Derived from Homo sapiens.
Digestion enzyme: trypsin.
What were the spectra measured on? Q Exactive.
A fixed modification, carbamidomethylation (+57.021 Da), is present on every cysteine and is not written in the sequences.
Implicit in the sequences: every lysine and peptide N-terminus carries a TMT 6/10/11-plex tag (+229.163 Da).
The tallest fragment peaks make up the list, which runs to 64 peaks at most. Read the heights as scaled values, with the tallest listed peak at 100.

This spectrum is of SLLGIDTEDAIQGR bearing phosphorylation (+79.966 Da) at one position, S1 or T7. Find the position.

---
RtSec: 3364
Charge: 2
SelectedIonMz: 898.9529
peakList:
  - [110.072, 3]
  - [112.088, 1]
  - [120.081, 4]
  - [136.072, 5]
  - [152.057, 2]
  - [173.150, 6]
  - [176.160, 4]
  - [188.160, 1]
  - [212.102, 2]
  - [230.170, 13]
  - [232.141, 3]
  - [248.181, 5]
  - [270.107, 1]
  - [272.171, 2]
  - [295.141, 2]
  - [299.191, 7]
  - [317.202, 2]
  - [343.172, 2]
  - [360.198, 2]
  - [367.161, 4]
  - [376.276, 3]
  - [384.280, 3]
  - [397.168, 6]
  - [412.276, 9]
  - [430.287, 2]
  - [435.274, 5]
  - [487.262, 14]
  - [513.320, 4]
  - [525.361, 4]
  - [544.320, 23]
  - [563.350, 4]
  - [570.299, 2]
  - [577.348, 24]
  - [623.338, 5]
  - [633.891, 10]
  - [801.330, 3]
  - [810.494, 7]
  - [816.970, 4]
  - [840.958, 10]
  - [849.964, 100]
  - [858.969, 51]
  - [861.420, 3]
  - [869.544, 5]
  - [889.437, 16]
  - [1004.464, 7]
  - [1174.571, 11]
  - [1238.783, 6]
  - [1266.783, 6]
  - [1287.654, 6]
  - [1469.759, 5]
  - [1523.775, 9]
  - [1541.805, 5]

S(ph)LLGIDTEDAIQGR, modified at S1. Putting the modification on S1 matches y8 at 889.437, y9 at 1004.464 and y11 at 1174.571; putting it on T7 does not.

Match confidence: 0.99
Marked peaks: 849.964 precursor-H3PO4²⁺ | 544.320 y5 | 889.437 y8 | 230.170 intact tag | 1174.571 y11 | 412.276 b2-H3PO4 | 1004.464 y9 | 810.494 b6-H3PO4 | 1287.654 y12 | 397.168 b1 | 623.338 b3 | 525.361 b3-H3PO4 | 232.141 y2 | 360.198 y3 | 343.172 y3-NH3 | 112.088 immonium R-NH3